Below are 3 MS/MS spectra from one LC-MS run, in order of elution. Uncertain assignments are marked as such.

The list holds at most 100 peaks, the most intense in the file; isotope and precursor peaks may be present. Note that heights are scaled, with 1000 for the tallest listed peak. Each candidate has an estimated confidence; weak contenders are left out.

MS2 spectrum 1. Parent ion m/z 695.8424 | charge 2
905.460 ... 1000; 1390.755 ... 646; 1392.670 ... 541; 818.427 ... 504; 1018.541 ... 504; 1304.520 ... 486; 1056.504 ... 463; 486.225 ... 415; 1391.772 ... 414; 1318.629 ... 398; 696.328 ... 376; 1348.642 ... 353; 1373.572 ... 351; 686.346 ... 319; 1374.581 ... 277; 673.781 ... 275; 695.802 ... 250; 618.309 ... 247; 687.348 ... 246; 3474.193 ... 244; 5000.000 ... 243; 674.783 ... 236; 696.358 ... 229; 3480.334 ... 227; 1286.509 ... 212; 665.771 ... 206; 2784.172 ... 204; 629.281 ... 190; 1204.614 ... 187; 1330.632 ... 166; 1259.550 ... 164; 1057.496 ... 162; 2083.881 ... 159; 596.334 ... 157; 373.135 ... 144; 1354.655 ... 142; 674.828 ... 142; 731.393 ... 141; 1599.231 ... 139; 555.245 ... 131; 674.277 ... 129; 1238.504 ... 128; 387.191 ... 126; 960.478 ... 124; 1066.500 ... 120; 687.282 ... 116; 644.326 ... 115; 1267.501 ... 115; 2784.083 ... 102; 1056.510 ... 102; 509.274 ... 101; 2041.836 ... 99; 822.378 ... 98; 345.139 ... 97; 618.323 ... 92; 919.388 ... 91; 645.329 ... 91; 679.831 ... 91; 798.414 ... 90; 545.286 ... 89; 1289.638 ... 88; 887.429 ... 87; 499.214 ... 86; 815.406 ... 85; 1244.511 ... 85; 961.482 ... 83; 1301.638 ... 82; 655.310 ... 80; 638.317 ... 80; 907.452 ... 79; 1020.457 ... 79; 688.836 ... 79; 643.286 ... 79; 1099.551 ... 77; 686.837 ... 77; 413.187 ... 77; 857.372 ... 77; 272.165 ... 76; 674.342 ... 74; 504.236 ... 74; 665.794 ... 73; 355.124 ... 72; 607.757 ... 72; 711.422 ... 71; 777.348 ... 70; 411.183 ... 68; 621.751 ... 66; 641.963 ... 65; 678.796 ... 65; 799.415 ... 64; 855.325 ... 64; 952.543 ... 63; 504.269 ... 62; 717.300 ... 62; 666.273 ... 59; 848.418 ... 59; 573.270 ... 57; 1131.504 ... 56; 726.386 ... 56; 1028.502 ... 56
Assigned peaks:
y4	504.27
y5 +N	618.31
y6 +I	731.39
y7 +S	818.43
y8 +S	905.46
y9 +L	1018.54
y11 +GE	1204.61
b4	373.14
b5 +L	486.23
b4-H2O	355.12
b6-H2O	555.25
a4	345.14
precursor-H2O^2+	686.84
internal-GELS	387.19
Possible sequences: {"GEGELSSINLDEK": 0.99}
Calculated mass: 1389.6624 Da
Share of listed intensity explained: 22%
Observed mass: 1389.670 Da

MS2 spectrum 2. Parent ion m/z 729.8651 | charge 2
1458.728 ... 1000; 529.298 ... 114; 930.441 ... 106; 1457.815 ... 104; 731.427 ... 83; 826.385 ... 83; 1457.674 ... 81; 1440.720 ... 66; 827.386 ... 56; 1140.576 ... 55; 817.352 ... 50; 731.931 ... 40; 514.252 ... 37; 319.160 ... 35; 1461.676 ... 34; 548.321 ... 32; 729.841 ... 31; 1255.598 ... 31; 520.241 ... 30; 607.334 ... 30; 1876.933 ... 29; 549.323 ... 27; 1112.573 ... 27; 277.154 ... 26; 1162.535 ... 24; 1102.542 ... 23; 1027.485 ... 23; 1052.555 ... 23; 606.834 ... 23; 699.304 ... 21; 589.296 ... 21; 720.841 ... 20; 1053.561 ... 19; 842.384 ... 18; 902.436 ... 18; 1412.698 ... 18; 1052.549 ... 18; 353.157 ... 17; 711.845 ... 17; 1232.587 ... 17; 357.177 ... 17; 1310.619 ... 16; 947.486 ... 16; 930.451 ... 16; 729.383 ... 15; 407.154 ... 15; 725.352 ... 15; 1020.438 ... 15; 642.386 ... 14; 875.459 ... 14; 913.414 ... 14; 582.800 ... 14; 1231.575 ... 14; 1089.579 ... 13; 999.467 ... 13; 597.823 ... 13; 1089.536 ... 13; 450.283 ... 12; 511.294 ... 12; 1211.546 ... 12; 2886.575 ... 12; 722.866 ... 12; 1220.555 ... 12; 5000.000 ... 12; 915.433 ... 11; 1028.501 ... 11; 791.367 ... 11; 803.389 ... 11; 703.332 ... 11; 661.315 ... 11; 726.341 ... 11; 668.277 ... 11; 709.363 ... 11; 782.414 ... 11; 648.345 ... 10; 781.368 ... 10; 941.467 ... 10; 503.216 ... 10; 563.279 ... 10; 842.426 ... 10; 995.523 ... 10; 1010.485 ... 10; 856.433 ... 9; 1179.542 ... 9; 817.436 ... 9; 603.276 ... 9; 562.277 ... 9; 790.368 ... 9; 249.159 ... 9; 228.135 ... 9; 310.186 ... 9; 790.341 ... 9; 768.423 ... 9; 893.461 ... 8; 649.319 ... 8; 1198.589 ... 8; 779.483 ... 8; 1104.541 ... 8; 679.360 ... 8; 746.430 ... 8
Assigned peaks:
y4	562.28
y5 +Y	725.35
y6 +T	826.39
y8 +YL	1102.54
y9 +E	1231.58
b2 +IN	228.14
b3 +E	357.18
b4 +Y	520.24
b4-NH3	503.22
precursor-H2O^2+	720.84
y6 M+1	827.39
y9 M+1	1232.59
Possible sequences: {"INEYLTYNC[Carbamidomethyl]LR": 0.70}
Observed mass: 1457.716 Da

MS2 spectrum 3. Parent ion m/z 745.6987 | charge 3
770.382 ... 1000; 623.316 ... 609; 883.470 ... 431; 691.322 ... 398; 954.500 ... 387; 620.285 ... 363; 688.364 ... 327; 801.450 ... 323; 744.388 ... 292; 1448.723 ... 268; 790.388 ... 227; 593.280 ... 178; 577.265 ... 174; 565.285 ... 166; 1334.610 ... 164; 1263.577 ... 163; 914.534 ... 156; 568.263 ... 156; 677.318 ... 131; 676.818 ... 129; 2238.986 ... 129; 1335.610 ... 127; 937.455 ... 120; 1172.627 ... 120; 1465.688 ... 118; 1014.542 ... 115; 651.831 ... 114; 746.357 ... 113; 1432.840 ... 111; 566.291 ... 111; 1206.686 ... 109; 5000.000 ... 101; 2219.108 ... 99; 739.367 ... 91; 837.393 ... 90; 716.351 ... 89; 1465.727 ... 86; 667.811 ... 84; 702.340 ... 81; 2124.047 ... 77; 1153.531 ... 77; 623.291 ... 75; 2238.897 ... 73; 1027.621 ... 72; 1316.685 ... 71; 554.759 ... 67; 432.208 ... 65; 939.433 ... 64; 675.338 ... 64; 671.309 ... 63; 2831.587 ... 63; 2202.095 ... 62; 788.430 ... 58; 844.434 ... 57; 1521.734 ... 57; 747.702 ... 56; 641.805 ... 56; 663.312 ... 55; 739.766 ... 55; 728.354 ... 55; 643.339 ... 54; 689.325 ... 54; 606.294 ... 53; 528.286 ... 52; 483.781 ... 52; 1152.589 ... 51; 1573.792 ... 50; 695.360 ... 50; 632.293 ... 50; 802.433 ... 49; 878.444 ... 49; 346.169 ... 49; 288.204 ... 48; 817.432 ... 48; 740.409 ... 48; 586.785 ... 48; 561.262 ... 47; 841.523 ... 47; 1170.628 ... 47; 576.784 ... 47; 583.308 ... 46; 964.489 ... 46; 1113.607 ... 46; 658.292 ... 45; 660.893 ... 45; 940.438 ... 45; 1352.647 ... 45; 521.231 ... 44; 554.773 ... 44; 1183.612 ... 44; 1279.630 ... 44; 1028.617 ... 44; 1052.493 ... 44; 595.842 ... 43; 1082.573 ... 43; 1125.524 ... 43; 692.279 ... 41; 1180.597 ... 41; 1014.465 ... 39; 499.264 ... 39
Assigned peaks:
y2 +IR	288.20
y5 +GYD	623.32
y6 +F	770.38
y7 +L	883.47
y8 +A	954.50
y9 +Q	1082.57
y10 +T	1183.61
b12	1465.69
y5-NH3	606.29
y10-H2O^2+	583.31
y11-H2O	1279.63
internal-PFTNTQ	689.33
Possible sequences: {"QWDYPFTNTQALFGYDIR": 0.90}
Calculated mass: 2234.0433 Da
Share of listed intensity explained: 26%
Observed mass: 2234.074 Da

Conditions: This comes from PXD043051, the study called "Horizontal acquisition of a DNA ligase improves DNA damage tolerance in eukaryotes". Species sampled: Adineta vaga. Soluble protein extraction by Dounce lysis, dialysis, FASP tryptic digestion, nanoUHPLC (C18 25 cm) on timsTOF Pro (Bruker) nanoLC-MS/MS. Sample conditions: material: whole animal soluble protein extract. The enzyme used for digestion was trypsin. Measurements were performed with timsTOF Pro as the instrument.